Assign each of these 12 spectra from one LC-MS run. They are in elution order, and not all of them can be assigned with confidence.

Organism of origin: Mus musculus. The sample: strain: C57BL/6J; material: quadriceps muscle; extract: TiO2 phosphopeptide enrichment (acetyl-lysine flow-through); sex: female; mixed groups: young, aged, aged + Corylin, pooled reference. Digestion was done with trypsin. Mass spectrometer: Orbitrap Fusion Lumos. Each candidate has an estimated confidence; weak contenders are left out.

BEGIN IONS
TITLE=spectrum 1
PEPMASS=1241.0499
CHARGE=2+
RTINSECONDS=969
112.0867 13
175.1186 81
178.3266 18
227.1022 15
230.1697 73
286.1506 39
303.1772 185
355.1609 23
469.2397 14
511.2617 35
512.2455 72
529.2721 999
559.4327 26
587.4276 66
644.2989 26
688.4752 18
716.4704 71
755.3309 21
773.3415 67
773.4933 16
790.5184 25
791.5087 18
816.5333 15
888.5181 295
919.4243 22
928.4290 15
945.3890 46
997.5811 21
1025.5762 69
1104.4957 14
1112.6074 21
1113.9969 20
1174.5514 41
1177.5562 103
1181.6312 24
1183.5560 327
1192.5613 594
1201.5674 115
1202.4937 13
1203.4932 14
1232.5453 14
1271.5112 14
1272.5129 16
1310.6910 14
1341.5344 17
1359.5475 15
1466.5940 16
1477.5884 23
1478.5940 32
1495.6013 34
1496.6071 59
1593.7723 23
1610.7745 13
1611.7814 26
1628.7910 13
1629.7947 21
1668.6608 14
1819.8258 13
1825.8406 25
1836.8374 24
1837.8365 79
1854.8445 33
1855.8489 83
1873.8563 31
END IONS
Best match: [TMT6plex]-K[TMT6plex]EGDHSS[Phospho]QEGDEDPEQR (0.99)
Ion assignments:
ion	m/z
y1+	175.12
y2+	303.18
y4+	529.27
y5+	644.30
y6+	773.34
y8+	945.39
y10+	1202.49
b1+	587.43
b2+	716.47
b3+	773.49
b4+	888.52
b5+	1025.58
b6+	1112.61
y2-NH3+	286.15
y4-H2O+	511.26
y4-NH3+	512.25
y6-H2O+	755.33
y11-H3PO4+	1271.51
y13-H3PO4+	1495.60
b7-H3PO4+	1181.63
b11-H3PO4+	1610.77
b13-H3PO4+	1854.84
a1+	559.43
a2+	688.48
a5+	997.58
precursor-NH3++	1232.55
internal-PE	227.10
internal-PEQ	355.16
immonium R-NH3	112.09
tag ion	230.17
y10+ isotope	1203.49
y11-H3PO4+ isotope	1272.51
y13-H3PO4+ isotope	1496.61

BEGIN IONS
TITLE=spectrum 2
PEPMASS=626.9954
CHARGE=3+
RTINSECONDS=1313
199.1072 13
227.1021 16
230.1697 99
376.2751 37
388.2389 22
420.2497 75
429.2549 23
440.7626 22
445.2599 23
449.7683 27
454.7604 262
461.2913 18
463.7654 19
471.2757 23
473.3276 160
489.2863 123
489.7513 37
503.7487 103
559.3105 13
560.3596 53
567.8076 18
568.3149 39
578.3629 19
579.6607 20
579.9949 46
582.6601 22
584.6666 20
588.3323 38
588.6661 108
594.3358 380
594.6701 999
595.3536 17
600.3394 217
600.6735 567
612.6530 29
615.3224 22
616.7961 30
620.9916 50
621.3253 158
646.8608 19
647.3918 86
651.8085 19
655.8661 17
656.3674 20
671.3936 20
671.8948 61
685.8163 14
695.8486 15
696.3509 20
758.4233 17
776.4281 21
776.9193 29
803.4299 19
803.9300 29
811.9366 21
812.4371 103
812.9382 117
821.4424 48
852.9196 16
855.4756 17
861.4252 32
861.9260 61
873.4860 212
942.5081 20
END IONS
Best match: [TMT6plex]-GTTPPRS[Phospho]PESSPK[TMT6plex] (0.99)
Ion assignments:
ion	m/z
y1+	376.28
y2+	473.33
y3+	560.36
y4+	647.39
y5+	776.43
y6+	873.49
y10++	695.85
b2+	388.24
b3+	489.29
b6++	420.25
b7++	503.75
b9++	616.80
y5-H2O+	758.42
y6-H2O+	855.48
y7-H3PO4+	942.51
y10-H3PO4++	646.86
b3-H2O+	471.28
b7-H3PO4++	454.76
b9-H3PO4++	567.81
a3+	461.29
precursor-H3PO4+++	594.34
precursor-H2O+++	620.99
precursor-NH3+++	621.33
tag ion	230.17
y10++ isotope	696.35

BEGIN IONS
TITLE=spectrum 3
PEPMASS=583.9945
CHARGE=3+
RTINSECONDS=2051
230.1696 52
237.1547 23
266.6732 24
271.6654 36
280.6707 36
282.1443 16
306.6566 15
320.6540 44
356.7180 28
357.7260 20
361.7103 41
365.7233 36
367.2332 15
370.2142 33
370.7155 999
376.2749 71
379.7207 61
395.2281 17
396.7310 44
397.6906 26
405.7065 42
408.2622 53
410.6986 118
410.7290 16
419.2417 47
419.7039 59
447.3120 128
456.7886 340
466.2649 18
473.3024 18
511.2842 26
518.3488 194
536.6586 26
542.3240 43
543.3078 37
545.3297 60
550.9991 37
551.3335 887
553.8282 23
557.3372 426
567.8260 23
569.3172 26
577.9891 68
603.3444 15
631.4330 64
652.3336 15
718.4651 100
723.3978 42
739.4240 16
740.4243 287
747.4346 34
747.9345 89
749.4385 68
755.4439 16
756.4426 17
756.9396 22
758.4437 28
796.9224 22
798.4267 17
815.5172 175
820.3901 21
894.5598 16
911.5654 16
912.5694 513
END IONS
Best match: [TMT6plex]-SRS[Phospho]PTPPSIAAK[TMT6plex] (0.75) or [TMT6plex]-SRSPT[Phospho]PPSIAAK[TMT6plex] (0.20)
Ion assignments (best match):
ion	m/z
y1+	376.27
y2+	447.31
y3+	518.35
y4+	631.43
y5+	718.47
y6+	815.52
y6++	408.26
y7+	912.57
y7++	456.79
b2+	473.30
b2++	237.15
b3++	320.65
b5++	419.70
b10++	652.33
y7-H2O+	894.56
b3-H3PO4+	542.32
b3-H3PO4++	271.67
b5-H3PO4+	740.42
b5-H2O+	820.39
b5-H3PO4++	370.72
b5-H2O++	410.70
b6-H3PO4++	419.24
b8-H3PO4++	511.28
b9-H3PO4++	567.83
b10-H3PO4++	603.34
precursor-H3PO4+++	551.33
precursor-H2O+++	577.99
internal-PPS	282.14
internal-PPSI	395.23
internal-PPSIA	466.26
tag ion	230.17

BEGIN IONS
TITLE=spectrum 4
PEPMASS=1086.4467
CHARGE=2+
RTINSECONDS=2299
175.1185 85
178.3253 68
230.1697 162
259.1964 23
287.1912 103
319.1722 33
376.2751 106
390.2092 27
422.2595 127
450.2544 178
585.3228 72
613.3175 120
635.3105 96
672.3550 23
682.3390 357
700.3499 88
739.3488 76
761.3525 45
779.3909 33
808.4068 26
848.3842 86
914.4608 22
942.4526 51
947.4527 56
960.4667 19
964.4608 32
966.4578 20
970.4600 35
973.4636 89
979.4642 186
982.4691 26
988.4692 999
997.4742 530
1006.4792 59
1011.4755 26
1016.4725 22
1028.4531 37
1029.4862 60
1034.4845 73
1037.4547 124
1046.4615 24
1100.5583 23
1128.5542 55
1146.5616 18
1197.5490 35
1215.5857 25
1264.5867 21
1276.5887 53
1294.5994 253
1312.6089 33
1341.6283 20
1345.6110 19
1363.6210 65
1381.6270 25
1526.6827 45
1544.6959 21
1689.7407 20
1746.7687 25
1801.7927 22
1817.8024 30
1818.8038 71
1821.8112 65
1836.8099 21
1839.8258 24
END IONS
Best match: [TMT6plex]-GYYS[Phospho]PYSVSGS[Phospho]GSTAGSR (0.95)
Ion assignments:
ion	m/z
y1+	175.12
y3+	319.17
y4+	390.21
y7+	635.31
b1+	287.19
b2+	450.25
b3+	613.32
y9-H3PO4+	761.35
y10-H3PO4+	848.38
y11-H3PO4+	947.45
y12-H3PO4+	1034.48
y13-H3PO4+	1197.55
y14-H3PO4+	1294.60
b4-H3PO4+	682.34
b5-H3PO4+	779.39
b6-H3PO4+	942.45
b7-H3PO4+	1029.49
b8-H3PO4+	1128.55
b9-H3PO4+	1215.59
a1+	259.20
a2+	422.26
a3+	585.32
precursor-H3PO4++	1037.45
tag ion	230.17

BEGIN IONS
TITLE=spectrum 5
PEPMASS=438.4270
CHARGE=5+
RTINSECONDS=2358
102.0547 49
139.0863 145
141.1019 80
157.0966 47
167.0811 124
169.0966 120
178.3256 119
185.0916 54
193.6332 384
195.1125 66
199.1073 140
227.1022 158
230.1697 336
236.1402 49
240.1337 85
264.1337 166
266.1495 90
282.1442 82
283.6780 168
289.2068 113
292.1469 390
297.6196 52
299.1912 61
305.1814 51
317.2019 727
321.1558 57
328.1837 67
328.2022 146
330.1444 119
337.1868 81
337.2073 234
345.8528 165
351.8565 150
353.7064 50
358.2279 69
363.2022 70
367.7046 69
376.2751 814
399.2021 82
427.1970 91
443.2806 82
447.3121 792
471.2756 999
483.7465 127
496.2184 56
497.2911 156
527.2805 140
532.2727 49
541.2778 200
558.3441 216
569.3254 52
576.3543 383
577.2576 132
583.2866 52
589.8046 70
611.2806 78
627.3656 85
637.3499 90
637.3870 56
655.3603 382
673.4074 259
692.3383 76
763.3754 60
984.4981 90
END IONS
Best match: [TMT6plex]-SPGPSPYS[Phospho]PPPAAPEAK[TMT6plex] (0.95)
Ion assignments:
ion	m/z
y1+	376.28
y2+	447.31
y3+	576.35
y4+	673.41
y4++	337.21
b1+	317.20
b3+	471.28
b5+	655.36
y3-H2O+	558.34
y4-H2O++	328.20
b5-H2O+	637.35
b8-H3PO4+	984.50
a1+	289.21
a3+	443.28
a5+	627.37
internal-PA-CO	141.10
internal-PS-CO	157.10
internal-PS-H2O	167.08
internal-PA	169.10
internal-PS	185.09
internal-PP	195.11
internal-PE-CO	199.11
internal-PE	227.10
internal-PAA	240.13
internal-PSP-H2O	264.13
internal-PPA	266.15
internal-PSP	282.14
internal-PPAA	337.19
internal-PPPA	363.20
immonium E	102.05
tag ion	230.17

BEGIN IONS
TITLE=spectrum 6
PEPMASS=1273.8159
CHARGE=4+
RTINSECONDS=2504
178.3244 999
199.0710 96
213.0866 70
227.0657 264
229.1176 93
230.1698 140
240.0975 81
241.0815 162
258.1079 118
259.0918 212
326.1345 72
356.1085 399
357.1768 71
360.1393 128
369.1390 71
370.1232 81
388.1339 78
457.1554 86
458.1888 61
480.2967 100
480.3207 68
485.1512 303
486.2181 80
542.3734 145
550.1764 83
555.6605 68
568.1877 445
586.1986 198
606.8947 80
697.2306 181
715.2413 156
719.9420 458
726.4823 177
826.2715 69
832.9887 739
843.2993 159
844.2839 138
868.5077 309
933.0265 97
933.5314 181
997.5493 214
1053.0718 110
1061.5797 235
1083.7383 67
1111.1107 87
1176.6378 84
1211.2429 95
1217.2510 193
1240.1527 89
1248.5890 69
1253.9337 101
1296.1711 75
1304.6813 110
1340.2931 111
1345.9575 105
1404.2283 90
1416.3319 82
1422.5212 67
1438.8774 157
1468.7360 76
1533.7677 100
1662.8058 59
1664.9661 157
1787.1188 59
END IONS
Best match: [Acetyl]-MSDEETEQVEEQYEEEEEAQEEEVQEEAPEPEEK[TMT6plex]PRPK[TMT6plex] (0.90)
Ion assignments:
ion	m/z
y4+	726.48
y5+	1083.74
y5++	542.37
y6++	606.89
y8+	1438.88
y8++	719.94
y8+++	480.30
y10+	1664.97
y10++	832.99
y10+++	555.66
y11++	868.51
y12++	933.03
y13++	997.55
y14++	1061.58
y15++	1111.11
y17++	1240.15
y18++	1304.68
y20++	1404.23
y21++	1468.74
y27+++	1248.59
y14-NH3++	1053.07
y18-NH3++	1296.17
internal-EQV	357.18
internal-EET	360.14
internal-EEE-H2O	370.12
internal-EEE	388.13
internal-EEAQ	458.19
internal-EQVE	486.22
tag ion	230.17
y12++ isotope	933.53

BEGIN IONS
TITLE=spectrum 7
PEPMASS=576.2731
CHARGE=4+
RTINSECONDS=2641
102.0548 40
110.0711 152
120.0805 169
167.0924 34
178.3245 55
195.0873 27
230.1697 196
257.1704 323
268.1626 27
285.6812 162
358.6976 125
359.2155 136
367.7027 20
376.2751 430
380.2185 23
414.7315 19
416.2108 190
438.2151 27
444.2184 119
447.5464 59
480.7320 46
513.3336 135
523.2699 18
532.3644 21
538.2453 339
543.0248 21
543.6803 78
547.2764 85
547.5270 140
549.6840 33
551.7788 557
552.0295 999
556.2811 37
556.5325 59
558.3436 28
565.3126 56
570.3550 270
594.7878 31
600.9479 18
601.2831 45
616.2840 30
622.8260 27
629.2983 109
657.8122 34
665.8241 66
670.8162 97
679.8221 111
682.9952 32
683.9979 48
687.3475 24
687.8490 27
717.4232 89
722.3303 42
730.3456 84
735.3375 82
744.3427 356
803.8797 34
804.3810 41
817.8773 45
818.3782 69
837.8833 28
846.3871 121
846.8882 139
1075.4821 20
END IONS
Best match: [TMT6plex]-ASRGDDEDIS[Phospho]TEFGHK[TMT6plex] (0.90) or [TMT6plex]-ASRGDDEDIST[Phospho]EFGHK[TMT6plex] (0.10)
Ion assignments (best match):
ion	m/z
y1+	376.28
y2+	513.33
y2++	257.17
y3+	570.36
y3++	285.68
y4+	717.42
y4++	359.22
b5++	358.70
b6++	416.21
b7++	480.73
b8+	1075.48
b8++	538.25
b9++	594.79
y5-H2O++	414.73
y8-H3PO4++	565.31
y9-H3PO4++	622.83
y10-H3PO4++	687.35
b10-H3PO4++	629.30
b11-H3PO4++	679.82
b12-H3PO4++	744.34
b13-H3PO4++	817.88
b14-H3PO4++	846.39
precursor-H3PO4++++	551.78
internal-GH-CO	167.09
internal-GH	195.09
immonium E	102.05
immonium H	110.07
immonium F	120.08
tag ion	230.17
precursor-H3PO4++++ isotope	552.03
y10-H3PO4++ isotope	687.85
b13-H3PO4++ isotope	818.38
b14-H3PO4++ isotope	846.89

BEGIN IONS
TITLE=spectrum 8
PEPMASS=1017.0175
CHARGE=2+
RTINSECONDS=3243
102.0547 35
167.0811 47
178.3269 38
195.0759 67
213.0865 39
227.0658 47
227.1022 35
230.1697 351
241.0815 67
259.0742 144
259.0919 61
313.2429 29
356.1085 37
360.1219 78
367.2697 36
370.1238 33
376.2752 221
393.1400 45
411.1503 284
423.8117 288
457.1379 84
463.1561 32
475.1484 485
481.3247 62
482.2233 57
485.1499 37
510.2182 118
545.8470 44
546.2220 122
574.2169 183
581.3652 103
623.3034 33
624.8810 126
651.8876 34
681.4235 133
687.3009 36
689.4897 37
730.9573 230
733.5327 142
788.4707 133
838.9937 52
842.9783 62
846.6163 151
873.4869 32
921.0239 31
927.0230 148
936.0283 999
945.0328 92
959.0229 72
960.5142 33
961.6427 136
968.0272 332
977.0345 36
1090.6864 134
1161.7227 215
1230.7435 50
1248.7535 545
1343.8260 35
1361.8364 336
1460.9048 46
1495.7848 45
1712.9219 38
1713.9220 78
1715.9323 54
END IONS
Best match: [Acetyl]-S[Phospho]M[Oxidation]TDVLSAEDIK[TMT6plex]K[TMT6plex] (0.60) or [Acetyl]-SM[Oxidation]T[Phospho]DVLSAEDIK[TMT6plex]K[TMT6plex] (0.40)
Ion assignments (best match):
ion	m/z
y1+	376.28
y2+	733.53
y3+	846.62
y4+	961.64
y5+	1090.69
y6+	1161.72
y6++	581.37
y7+	1248.75
y7++	624.88
y8+	1361.84
y8++	681.42
y9+	1460.90
y9++	730.96
y10++	788.47
y11++	838.99
y7-H2O+	1230.74
y8-H2O+	1343.83
b2-H3PO4+	259.07
b3-H3PO4+	360.12
b4-H3PO4+	475.15
b5-H3PO4+	574.22
b6-H3PO4+	687.30
precursor-H3PO4++	968.03
immonium E	102.05
tag ion	230.17

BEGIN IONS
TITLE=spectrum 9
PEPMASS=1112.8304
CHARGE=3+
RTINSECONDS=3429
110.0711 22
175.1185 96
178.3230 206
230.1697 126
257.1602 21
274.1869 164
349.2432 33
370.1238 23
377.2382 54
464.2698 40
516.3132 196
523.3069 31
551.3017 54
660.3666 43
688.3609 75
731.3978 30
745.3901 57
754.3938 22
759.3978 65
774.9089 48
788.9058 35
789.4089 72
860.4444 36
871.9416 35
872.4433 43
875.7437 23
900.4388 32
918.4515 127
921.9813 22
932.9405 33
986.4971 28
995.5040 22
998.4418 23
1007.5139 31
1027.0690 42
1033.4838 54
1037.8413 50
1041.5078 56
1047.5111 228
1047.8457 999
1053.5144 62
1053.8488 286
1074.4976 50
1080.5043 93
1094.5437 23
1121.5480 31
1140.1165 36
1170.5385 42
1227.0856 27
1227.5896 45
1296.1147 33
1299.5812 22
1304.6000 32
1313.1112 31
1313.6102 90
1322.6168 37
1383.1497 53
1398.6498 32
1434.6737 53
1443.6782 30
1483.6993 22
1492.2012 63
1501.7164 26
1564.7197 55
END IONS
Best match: [TMT6plex]-FSSHATFSLSGRS[Phospho]PS[Phospho]VEHDEASDLEVR (0.55) or [TMT6plex]-FSSHATFSLS[Phospho]GRSPS[Phospho]VEHDEASDLEVR (0.35)
Ion assignments (best match):
ion	m/z
y1+	175.12
y2+	274.19
y4+	516.31
y7+	789.41
y8+	918.45
y9+	1033.48
y10+	1170.54
y11+	1299.58
y12+	1398.65
b1+	377.24
b2+	464.27
b3+	551.30
b4+	688.36
b5+	759.40
b6+	860.44
b7+	1007.51
b8+	1094.54
b12++	754.39
y2-NH3+	257.16
y8-H2O+	900.44
y14-H3PO4+	1564.72
b12-H2O++	745.39
b13-H3PO4++	788.91
a1+	349.24
a3+	523.31
a4+	660.37
a5+	731.40
immonium H	110.07
tag ion	230.17

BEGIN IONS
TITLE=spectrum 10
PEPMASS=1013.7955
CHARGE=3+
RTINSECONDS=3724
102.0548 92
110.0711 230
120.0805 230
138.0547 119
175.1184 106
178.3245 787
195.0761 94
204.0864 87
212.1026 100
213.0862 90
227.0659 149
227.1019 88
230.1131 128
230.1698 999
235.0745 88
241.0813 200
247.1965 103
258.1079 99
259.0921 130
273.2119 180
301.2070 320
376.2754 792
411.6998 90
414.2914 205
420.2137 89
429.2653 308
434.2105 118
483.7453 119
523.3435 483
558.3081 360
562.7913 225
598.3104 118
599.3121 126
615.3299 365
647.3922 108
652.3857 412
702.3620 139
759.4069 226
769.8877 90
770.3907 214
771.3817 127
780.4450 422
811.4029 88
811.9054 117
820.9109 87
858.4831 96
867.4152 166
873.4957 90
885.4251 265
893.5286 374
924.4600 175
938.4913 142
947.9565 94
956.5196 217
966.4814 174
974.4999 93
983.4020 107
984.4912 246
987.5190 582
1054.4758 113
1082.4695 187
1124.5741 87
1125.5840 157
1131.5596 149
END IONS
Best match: [TMT6plex]-AGAEGSS[Phospho]NVFS[Phospho]MFDQTQIQEFK[TMT6plex] (0.55) or [TMT6plex]-AGAEGSS[Phospho]NVFSMFDQT[Phospho]QIQEFK[TMT6plex] (0.40)
Ion assignments (best match):
ion	m/z
y1+	376.28
y2+	523.34
y3+	652.39
y4+	780.45
y5+	893.53
b1+	301.21
b3+	429.27
b4+	558.31
b5+	615.33
b6+	702.36
b8+	983.40
b9+	1082.47
b7-H3PO4+	771.38
b8-H3PO4+	885.43
b9-H3PO4+	984.49
b10-H3PO4+	1131.56
a1+	273.21
a9+	1054.48
internal-QT-H2O	212.10
internal-QT	230.11
internal-QE	258.11
immonium E	102.05
immonium F	120.08
tag ion	230.17

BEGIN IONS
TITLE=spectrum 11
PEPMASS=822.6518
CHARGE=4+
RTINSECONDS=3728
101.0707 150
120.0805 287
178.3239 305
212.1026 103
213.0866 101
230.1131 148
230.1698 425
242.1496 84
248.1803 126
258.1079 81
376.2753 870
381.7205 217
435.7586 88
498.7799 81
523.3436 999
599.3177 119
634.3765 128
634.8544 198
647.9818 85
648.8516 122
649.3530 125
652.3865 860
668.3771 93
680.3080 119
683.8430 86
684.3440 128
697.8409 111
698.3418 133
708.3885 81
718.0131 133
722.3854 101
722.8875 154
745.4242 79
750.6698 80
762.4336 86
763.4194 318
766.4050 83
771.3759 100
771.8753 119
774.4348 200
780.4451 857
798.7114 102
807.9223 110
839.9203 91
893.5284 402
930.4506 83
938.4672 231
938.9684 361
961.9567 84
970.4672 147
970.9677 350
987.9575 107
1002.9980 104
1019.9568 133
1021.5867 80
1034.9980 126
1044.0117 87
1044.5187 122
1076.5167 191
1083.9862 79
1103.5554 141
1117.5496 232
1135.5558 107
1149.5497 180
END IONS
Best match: [TMT6plex]-RRAGAEGS[Phospho]SNVFSM[Oxidation]FDQTQIQEFK[TMT6plex] (0.90) or [TMT6plex]-RRAGAEGSS[Phospho]NVFSM[Oxidation]FDQTQIQEFK[TMT6plex] (0.10)
Ion assignments (best match):
ion	m/z
y1+	376.28
y2+	523.34
y3+	652.39
y4+	780.45
y5+	893.53
y6+	1021.59
b6++	435.76
b11++	697.84
b12++	771.38
y3-H2O+	634.38
y4-H2O+	762.43
y4-NH3+	763.42
y4-H2O++	381.72
y13-H2O++	938.47
b8-H2O+	1076.52
b8-H3PO4++	498.78
b10-H3PO4++	599.32
b11-H3PO4++	648.85
b12-H3PO4++	722.39
b16-H3PO4++	970.47
internal-QT-H2O	212.10
internal-QT	230.11
internal-QI	242.15
internal-QE	258.11
immonium Q	101.07
immonium F	120.08
tag ion	230.17
b11-H3PO4++ isotope	649.35
b11++ isotope	698.34
b12-H3PO4++ isotope	722.89
b12++ isotope	771.88
y13-H2O++ isotope	938.97

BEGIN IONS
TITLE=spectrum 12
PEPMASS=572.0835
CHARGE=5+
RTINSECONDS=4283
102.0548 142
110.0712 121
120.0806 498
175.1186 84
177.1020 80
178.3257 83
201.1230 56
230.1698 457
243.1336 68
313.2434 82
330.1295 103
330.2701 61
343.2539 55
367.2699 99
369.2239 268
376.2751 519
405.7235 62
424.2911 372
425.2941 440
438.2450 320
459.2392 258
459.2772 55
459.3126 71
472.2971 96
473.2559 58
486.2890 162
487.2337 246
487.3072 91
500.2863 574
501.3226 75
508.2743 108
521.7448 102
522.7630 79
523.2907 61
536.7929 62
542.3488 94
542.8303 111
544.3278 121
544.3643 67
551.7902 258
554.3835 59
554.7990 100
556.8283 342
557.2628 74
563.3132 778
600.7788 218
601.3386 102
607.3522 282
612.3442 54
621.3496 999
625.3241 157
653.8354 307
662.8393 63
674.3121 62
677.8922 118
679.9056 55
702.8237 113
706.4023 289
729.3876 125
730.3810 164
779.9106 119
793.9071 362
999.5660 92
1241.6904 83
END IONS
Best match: [TMT6plex]-LRLEEELELGFSAS[Phospho]PPSRS[Phospho]PPR (0.65) or [TMT6plex]-LRLEEELELGFSAS[Phospho]PPS[Phospho]RSPPR (0.30)
Ion assignments (best match):
ion	m/z
y1+	175.12
y3+	369.22
y8++	487.23
b1+	343.25
b6+	999.57
b6++	500.29
b7++	556.83
b8+	1241.69
b8++	621.35
b9++	677.89
b10++	706.40
y4-H3PO4+	438.25
y5-H2O+	674.31
y9-H3PO4++	521.74
y10-H3PO4++	557.26
y11-H3PO4++	600.78
y13-H3PO4++	702.82
b8-H2O++	612.34
immonium E	102.05
immonium F	120.08
tag ion	230.17